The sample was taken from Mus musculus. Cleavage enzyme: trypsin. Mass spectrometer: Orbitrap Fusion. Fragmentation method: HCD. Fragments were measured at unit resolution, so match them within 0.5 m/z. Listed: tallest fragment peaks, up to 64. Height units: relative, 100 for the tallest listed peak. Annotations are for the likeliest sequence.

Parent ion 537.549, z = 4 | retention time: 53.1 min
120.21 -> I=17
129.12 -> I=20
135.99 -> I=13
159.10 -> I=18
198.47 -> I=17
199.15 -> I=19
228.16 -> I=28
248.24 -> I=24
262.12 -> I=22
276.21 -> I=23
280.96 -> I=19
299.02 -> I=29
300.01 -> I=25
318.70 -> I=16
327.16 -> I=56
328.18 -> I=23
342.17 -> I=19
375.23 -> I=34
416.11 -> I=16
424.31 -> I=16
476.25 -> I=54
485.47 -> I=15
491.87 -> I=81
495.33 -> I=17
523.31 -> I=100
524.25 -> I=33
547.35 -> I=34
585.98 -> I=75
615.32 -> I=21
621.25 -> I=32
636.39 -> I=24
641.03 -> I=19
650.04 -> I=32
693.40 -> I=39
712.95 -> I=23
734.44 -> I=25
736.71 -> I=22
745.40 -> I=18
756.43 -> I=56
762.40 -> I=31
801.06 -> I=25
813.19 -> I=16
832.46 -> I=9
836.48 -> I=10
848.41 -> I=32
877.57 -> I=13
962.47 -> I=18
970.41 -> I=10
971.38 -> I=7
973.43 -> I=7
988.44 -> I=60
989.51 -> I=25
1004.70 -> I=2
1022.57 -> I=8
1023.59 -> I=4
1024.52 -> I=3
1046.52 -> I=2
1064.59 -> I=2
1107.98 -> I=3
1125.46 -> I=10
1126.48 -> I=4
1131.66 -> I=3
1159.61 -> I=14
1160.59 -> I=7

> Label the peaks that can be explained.
y2 +TR at 276.21; y3 +V at 375.23; y4 +T at 476.25; y5 +A at 547.35; y7 +SQ at 762.40; y9 +PE at 988.44; y10 +H at 1125.46; y12++ +WI at 712.95; y13++ +S at 756.43; y14++ +L at 813.19; b3 +GRI at 327.16; b4 +P at 424.31; b5 +V at 523.31; b5++ at 262.12; b6 +L at 636.39; b6++ at 318.70; b9 +SWI at 1022.57; b10 +H at 1159.61; b12++ +PE at 693.40; b13+++ +S at 491.87; b14++ +Q at 801.06; b15++ +A at 836.48; y7-NH3 at 745.40; b9-H2O at 1004.70; a10 at 1131.66; W immonium at 159.10; b5 isotope at 524.25; y9 isotope at 989.51; b9 isotope at 1023.59; y10 isotope at 1126.48; b10 isotope at 1160.59

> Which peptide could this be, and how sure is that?
GRIPVLSWIHPESQATVTR
Probability: 99%

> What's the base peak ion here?
Ion b5 is the peak at m/z 523.31: the first 5 residues (GRIPV), charge 1+.